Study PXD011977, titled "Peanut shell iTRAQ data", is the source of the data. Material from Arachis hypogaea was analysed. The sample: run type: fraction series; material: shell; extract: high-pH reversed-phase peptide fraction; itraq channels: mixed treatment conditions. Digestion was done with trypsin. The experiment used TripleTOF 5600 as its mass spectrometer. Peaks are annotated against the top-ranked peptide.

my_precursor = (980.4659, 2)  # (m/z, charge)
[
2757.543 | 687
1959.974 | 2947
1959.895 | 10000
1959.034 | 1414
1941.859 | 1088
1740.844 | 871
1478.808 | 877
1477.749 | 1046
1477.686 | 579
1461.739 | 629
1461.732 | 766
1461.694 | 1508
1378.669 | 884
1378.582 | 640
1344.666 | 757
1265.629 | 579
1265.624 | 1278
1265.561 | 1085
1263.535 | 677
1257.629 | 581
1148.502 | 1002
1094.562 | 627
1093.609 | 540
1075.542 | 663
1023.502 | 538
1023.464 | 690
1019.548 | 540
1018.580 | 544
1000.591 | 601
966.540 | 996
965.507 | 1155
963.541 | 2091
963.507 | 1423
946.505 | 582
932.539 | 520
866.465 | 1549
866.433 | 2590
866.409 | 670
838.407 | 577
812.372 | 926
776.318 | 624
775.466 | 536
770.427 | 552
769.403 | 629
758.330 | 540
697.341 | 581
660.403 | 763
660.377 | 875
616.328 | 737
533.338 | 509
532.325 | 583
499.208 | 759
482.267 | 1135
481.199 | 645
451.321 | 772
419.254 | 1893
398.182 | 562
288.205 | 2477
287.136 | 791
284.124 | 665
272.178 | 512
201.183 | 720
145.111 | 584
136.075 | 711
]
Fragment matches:
1148.502	y8
1263.535	y9
1378.582	y10
419.254	b1
697.341	b3
812.372	b4
136.075	immonium Y
Possible sequences:
* [iTRAQ8plex]-NYDDFNEYFWSR - fairly confident
Calculated mass: 1958.8742 Da; Precursor error: +22.0 ppm; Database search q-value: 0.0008; Neutral mass: 1958.917 Da; Stretches of unproven order: F5-R12